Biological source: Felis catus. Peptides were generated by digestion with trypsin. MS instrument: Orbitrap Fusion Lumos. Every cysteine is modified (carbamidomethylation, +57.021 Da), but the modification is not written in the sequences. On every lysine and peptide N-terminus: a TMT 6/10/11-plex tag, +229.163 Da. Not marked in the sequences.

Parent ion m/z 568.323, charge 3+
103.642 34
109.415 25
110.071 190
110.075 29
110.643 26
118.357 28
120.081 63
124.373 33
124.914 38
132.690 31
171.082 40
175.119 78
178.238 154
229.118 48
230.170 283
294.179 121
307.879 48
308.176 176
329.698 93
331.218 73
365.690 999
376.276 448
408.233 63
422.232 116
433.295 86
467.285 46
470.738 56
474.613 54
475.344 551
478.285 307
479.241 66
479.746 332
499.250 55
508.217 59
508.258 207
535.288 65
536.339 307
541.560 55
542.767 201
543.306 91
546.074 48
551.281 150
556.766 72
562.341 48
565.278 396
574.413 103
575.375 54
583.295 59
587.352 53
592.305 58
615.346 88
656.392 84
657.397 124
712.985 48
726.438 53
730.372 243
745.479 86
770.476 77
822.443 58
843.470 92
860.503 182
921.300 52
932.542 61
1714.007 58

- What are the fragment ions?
  376.276 -> y1; 475.344 -> y2; 574.413 -> y3; 745.479 -> y5; 860.503 -> y6; 331.218 -> b1; 478.285 -> b2; 615.346 -> b3; 308.176 -> b3²⁺; 730.372 -> b4; 365.690 -> b4²⁺; 422.232 -> b5²⁺; 479.746 -> b6²⁺; 508.258 -> b7²⁺; 565.278 -> b8²⁺; 470.738 -> b6-H2O²⁺; 499.250 -> b7-H2O²⁺; 556.766 -> b8-NH3²⁺; 587.352 -> a3; 229.118 -> internal DL; 110.071 -> immonium H; 120.081 -> immonium F; 230.170 -> whole tag

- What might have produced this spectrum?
  TFHDLDGNVVK, 99%

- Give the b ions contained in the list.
  b1, b2, b3, b4, b5, b6, b7 and b8.

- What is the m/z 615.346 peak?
  The identity of the m/z 615.346 peak is b3: the first 3 residues (TFH), charge 1+.

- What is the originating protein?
  Endoplasmic reticulum metallopeptidase 1 (ERMP1, A0ABI7WP20), residues 700 to 710.